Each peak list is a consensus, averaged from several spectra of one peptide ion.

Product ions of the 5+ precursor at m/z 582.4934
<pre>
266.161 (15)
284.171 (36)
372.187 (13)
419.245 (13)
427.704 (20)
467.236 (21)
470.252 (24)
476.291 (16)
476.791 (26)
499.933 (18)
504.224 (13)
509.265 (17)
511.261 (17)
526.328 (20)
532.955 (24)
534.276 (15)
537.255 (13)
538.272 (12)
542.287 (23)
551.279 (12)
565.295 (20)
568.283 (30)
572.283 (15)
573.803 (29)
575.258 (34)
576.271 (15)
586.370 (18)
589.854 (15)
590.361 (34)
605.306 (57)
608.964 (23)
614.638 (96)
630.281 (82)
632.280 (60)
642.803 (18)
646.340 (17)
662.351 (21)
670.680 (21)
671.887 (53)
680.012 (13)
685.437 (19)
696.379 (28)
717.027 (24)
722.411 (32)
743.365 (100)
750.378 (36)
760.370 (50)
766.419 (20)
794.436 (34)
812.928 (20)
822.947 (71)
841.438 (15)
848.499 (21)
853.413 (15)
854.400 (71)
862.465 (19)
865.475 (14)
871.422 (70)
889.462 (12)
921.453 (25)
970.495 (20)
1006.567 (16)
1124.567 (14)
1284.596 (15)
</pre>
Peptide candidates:
#1 RM[+15.9949]EAAGKPTN[+0.9840]KPNLVC[+57.0215]GPVQIC[+57.0215]WHK, probability 0.80
#2 RM[+15.9949]EAAGKPTNKPN[+0.9840]LVC[+57.0215]GPVQIC[+57.0215]WHK, probability 0.20
Assignments under the best match:
m/z 743.365: y5
m/z 614.638: b17^3
m/z 630.281: y4
m/z 871.422: y6
m/z 632.280: b6
m/z 760.370: b7
m/z 284.171: y2
m/z 575.258: b5
m/z 568.283: b6-CH4SO
m/z 696.379: b7-CH4SO
m/z 921.453: b17^2
m/z 717.027: y18^3
m/z 470.252: y3
m/z 542.287: b15^3
m/z 970.495: y7
m/z 812.928: b15^2
m/z 427.704: y6-NH3^2
m/z 642.803: y10^2
m/z 509.265: b14^3
m/z 511.261: b5-CH4SO
m/z 266.161: y2-H2O
m/z 1284.596: y10
m/z 576.271: b5 isotope
m/z 534.276: y8^2
m/z 1124.567: y9
m/z 372.187: y5^2
m/z 537.255: b10^2
m/z 680.012: b19^3
m/z 504.224: b4
m/z 551.279: y24^5

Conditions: The specimen is from Escherichia coli. The fragmentation method was HCD.